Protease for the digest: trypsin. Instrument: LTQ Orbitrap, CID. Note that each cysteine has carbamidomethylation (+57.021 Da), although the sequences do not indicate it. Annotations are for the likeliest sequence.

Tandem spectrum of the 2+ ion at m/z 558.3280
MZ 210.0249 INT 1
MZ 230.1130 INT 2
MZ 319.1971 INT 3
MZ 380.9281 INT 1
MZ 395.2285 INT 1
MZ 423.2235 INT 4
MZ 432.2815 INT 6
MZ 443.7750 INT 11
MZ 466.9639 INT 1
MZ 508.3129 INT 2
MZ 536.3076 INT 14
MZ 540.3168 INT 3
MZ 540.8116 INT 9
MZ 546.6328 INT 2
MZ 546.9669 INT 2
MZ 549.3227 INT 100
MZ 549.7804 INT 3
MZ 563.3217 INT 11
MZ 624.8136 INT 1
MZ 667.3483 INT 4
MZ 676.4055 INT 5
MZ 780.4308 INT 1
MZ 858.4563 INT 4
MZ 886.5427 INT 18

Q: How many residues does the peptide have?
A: A total of 10 residues.

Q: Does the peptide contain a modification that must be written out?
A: No modification to report.

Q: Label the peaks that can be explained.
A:
m/z 230.1130: b2
m/z 319.1971: y3
m/z 423.2235: b4-NH3
m/z 432.2815: y4
m/z 443.7750: y8++
m/z 536.3076: b5-NH3
m/z 549.3227: prec-H2O++
m/z 563.3217: y5
m/z 667.3483: b6-NH3
m/z 676.4055: y6
m/z 780.4308: b7-NH3
m/z 886.5427: y8

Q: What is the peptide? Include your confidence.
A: QTPIIMLTAK [almost certain]

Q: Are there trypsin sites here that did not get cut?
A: Missed sites: 0.

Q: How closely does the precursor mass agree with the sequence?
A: -0.5 ppm, based on a calculated m/z of 558.3283.

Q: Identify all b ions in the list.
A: b2.